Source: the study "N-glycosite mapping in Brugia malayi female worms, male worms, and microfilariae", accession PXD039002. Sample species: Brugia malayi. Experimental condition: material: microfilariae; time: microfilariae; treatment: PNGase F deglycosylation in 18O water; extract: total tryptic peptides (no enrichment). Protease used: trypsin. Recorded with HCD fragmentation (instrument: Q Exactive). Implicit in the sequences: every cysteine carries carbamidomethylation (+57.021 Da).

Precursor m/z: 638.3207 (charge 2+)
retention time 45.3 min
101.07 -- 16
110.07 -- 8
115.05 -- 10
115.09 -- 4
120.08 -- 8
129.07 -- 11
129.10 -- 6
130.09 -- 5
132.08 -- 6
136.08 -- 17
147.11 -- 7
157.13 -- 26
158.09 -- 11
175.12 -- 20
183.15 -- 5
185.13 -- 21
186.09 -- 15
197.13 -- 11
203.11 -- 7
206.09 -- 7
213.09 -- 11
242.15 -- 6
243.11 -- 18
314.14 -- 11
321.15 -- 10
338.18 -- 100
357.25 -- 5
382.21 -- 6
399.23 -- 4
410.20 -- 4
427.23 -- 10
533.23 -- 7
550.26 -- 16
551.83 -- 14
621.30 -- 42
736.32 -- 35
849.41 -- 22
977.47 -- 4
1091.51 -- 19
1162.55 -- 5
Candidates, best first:
1. IAGGQIDAPDYR 99%
PTMs: none
Molecular formula: C55H86N16O19
Error: +1.0 ppm
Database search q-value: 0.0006
Precursor neutral mass: 1274.627 Da
Peptide ends: one end was not made by the enzyme
Residues whose order the peaks leave open: P9-D10
Matched peaks:
101.07: imm Q
115.05: int. GG
129.07: int. AG
136.08: imm Y
157.13: a2
158.09: y1-NH3
175.12: y1
185.13: b2
186.09: int. GQ
213.09: int. PD
242.15: b3
243.11: int. GGQ
314.14: int. AGGQ
321.15: y2-NH3
338.18: y2
399.23: a5
410.20: b5-NH3
427.23: b5
533.23: y4-NH3
550.26: y4
621.30: y5
736.32: y6
849.41: y7
977.47: y8
1091.51: y10
1162.55: y11